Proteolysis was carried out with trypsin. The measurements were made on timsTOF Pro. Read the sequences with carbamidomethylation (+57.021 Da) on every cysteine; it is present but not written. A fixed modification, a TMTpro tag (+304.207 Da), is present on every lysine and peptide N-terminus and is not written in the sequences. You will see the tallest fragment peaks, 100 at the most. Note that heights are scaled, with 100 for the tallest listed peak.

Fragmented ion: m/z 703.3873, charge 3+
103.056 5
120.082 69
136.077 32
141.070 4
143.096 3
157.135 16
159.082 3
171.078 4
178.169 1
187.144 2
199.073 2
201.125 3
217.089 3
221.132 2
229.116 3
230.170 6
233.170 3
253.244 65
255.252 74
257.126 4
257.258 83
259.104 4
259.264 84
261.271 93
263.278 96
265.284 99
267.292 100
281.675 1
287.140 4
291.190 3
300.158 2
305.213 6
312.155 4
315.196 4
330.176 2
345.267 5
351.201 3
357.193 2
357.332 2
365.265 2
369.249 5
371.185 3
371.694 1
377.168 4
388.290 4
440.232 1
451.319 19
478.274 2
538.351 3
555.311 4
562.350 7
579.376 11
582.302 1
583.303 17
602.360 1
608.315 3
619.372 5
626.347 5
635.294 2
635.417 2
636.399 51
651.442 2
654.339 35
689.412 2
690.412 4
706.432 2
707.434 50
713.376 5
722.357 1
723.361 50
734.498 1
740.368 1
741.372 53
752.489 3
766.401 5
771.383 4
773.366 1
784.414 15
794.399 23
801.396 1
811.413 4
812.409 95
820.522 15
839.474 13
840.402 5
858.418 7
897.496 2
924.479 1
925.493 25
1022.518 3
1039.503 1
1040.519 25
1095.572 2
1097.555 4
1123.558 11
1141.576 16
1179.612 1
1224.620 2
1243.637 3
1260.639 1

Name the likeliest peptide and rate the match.
1. DYASALDTFIAGQK: very high

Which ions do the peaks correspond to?
812.409 = b5 | 120.082 = F immonium | 741.372 = b4 | 636.399 = y3 | 707.434 = y4 | 723.361 = b4-18 | 654.339 = b3 | 136.077 = Y immonium | 1040.519 = b7 | 925.493 = b6 | 794.399 = b5-18 | 451.319 = y1 | 583.303 = b2 | 1141.576 = b8 | 820.522 = y5 | 784.414 = a5 | 1123.558 = b8-18 | 579.376 = y2 | 562.350 = y2-17 | 305.213 = intact tag | 713.376 = a4 | 626.347 = a3 | 619.372 = y3-17 | 555.311 = a2 | 690.412 = y4-17 | 257.126 = int. AGQ | 201.125 = int. LD-28 | 1022.518 = b7-18 | 229.116 = int. LD | 897.496 = a6

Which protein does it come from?
Protein SGT1 homolog (Sugt1, A0A8C2MWC2), residues 94 to 107.

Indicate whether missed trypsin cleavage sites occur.
Missed cleavages: none.

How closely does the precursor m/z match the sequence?
The calculated m/z equals 703.3888; accordingly, the error equals -2.2 ppm.

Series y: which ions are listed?
y1, y2, y3, y4 and y5.